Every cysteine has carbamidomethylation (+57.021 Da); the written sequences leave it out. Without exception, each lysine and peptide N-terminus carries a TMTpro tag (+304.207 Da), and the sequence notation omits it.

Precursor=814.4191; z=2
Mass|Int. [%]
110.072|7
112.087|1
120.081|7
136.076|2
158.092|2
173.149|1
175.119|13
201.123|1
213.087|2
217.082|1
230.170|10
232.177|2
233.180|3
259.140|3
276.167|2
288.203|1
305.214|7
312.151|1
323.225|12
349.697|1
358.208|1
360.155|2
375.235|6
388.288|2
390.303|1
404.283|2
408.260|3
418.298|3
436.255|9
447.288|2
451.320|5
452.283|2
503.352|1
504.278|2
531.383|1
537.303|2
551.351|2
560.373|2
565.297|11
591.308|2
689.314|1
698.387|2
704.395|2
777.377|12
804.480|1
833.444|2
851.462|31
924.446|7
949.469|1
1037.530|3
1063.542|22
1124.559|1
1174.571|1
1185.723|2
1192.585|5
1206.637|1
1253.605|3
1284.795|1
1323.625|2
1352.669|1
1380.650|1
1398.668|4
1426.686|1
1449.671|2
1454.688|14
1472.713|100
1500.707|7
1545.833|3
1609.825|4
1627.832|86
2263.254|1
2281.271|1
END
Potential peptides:
* MEPDFLSEVTR (prob. 0.99)
Molecular formula: C65[13C]7H115N15[15N]2O23S | Theoretical neutral mass: 1626.8248 Da | Error: -0.7 ppm | Bond coverage: 9 of 10 | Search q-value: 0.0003 | Organism: Python bivittatus | Observed mass: 1626.824 Da
Peak labels: {"112.087": "R-NH3 immonium", "120.081": "F immonium", "158.092": "y1-NH3", "175.119": "y1", "259.140": "y2-NH3", "276.167": "y2", "305.214": "tag ion", "358.208": "y3-NH3", "360.155": "int(PDF)", "375.235": "y3", "408.260": "a1", "436.255": "b1", "504.278": "y4", "537.303": "a2", "565.297": "b2", "591.308": "y5", "689.314": "int(PDFLSE)", "704.395": "y6", "777.377": "b4", "833.444": "y7-H2O", "851.462": "y7", "924.446": "b5", "949.469": "y8-NH3", "1037.530": "b6", "1063.542": "y9", "1124.559": "b7", "1174.571": "y10-H2O", "1192.585": "y10", "1253.605": "b8", "1352.669": "b9", "1627.832": "p"}

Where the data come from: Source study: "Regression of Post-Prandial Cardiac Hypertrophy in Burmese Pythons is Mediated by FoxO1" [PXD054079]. Source organism: Python bivittatus. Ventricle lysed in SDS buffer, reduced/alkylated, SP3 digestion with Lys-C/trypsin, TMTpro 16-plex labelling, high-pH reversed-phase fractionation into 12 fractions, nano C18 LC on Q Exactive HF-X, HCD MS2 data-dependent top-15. Digestion enzyme: trypsin. For these measurements the instrument was Q Exactive HF-X. Multiply charged fragments may be listed at their singly charged m/z, since the data were charge-deconvoluted.